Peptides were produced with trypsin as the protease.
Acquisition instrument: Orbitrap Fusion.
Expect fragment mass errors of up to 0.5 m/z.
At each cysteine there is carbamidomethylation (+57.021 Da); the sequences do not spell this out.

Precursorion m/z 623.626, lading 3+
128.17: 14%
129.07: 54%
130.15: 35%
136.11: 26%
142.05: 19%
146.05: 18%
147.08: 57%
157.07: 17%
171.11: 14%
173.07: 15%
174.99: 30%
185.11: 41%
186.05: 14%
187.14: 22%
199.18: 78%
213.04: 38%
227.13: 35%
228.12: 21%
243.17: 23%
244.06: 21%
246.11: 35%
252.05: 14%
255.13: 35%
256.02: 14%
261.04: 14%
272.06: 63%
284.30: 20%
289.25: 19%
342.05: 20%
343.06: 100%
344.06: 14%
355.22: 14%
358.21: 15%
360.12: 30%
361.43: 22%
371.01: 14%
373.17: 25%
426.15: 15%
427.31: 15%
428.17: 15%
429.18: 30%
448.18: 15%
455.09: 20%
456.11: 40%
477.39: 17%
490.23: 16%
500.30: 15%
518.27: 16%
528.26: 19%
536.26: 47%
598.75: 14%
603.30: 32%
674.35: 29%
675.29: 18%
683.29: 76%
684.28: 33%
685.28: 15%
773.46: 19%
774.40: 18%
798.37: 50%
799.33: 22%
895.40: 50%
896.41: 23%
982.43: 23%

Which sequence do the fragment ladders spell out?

The precursor at m/z 623.626, charge 3+, has a neutral mass of 1867.856 Da.

y ladder, read from the C-terminal end, beginning with water plus a proton (19.018):
y1 174.99: +155.97 = R
y2 272.06: +97.07 = P
y3 373.17: +101.11 = T
y4 536.26: +163.09 = Y
y5 683.29: +147.03 = F
y6 798.37: +115.08 = D
y7 895.40: +97.03 = P
y8 982.43: +87.03 = S
Spacing between the final y ion and MH+: 886.43 = a gap that this step does not resolve

b ladder (N-terminus first), start = proton (1.007):
b2 227.13: +226.12 = a mass that would fit E + P, or L/I + L/I
b3 284.30: +57.17 = G
b5 500.30: +216.00 = a mass that would fit D + T, or E + S

Between the cleavages of b 500.30 and y 982.43, by the precursor mass: 387.14 = a gap that this step does not resolve

Partial sequence: (226.12 Da)G(216.00 Da)(387.14 Da)SPDFYTPR.

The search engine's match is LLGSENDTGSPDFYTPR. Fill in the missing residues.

LL accounts for the 226.12 gap (calc. 226.168).
SE accounts for the 216.00 gap (calc. 216.075).
NDTG accounts for the 387.14 gap (calc. 387.139).
Its calculated mass is 1867.859 Da, and the precursor gives 1867.856.

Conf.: 0.99
Annotation: imm Y (136.11) | y1-18 (157.07) | y1 (174.99) | y3^2+ (187.14) | a2 (199.18) | b2 (227.13) | y2 (272.06) | b3 (284.30) | y3 (373.17) | y7^2+ (448.18) | b5 (500.30) | y4-18 (518.27) | y4 (536.26) | y5 (683.29) | y5 isotope (684.28) | y6 (798.37) | y7 (895.40) | y7 isotope (896.41) | y8 (982.43)